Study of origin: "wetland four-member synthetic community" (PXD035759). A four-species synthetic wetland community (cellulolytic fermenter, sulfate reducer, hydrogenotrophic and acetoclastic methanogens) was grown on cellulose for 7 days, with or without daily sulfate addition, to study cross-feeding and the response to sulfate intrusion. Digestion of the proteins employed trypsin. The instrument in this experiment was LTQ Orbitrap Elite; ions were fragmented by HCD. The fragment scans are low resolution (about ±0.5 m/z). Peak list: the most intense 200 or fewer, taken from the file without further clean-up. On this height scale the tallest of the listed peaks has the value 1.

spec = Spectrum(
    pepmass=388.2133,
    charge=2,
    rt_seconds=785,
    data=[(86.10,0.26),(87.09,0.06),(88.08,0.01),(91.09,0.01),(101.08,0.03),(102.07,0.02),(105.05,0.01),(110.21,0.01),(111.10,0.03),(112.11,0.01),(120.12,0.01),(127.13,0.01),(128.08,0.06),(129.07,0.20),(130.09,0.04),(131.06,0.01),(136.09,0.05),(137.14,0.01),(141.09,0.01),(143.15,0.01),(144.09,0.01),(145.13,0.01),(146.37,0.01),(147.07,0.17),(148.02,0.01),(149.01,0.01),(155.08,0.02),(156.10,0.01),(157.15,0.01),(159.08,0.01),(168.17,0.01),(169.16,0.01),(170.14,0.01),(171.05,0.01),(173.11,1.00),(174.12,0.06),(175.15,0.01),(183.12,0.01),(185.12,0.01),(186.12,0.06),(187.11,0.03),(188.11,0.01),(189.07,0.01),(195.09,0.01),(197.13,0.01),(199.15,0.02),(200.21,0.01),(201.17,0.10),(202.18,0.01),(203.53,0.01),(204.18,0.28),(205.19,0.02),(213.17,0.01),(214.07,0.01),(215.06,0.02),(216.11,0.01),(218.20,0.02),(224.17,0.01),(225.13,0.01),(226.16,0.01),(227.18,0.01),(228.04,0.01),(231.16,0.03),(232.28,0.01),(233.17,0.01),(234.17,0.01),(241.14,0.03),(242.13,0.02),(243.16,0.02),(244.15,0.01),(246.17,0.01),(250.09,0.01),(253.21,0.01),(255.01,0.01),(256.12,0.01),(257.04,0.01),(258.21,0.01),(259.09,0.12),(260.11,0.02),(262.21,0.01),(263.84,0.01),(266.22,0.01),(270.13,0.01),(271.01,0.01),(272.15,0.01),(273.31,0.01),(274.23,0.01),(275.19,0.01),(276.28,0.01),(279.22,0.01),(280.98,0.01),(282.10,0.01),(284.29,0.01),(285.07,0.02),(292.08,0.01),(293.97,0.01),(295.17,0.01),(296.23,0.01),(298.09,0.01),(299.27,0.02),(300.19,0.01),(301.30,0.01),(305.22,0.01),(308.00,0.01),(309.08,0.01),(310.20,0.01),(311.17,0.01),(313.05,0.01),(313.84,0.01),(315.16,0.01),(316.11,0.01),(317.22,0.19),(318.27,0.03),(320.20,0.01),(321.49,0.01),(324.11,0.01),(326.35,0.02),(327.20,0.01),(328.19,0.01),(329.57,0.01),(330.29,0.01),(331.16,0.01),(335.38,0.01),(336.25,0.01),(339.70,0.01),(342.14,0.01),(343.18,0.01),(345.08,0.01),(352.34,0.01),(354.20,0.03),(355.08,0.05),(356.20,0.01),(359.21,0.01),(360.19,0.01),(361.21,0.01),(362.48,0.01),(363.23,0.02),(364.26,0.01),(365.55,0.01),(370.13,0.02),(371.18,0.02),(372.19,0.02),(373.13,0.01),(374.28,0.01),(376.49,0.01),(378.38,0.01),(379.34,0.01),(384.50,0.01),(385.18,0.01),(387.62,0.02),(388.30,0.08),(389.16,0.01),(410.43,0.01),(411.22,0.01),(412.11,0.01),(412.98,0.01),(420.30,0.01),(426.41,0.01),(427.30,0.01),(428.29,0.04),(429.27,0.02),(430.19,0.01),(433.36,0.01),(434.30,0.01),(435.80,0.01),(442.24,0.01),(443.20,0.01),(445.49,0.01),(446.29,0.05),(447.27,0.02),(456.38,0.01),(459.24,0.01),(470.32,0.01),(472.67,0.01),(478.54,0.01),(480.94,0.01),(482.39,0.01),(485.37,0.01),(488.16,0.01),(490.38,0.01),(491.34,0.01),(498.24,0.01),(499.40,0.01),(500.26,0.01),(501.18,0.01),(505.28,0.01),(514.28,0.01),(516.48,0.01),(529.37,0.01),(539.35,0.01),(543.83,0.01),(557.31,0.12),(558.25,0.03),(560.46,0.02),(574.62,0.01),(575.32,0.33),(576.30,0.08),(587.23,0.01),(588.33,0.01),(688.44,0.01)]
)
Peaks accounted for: 147.07 -> y1 +K | 204.18 -> y2 +G | 317.22 -> y3 +I | 446.29 -> y4 +E | 575.32 -> y5 +E | 201.17 -> b2 +SI | 129.07 -> y1-H2O | 186.12 -> y2-H2O | 299.27 -> y3-H2O | 428.29 -> y4-H2O | 557.31 -> y5-H2O | 173.11 -> a2 | 86.10 -> imm(L/I) | 447.27 -> y4 isotope | 576.30 -> y5 isotope
Matches:
1) SIEEIGK | very high
Elemental formula: C33H58N8O13
Mass error: -0.4 ppm
Share of listed intensity explained: 56%
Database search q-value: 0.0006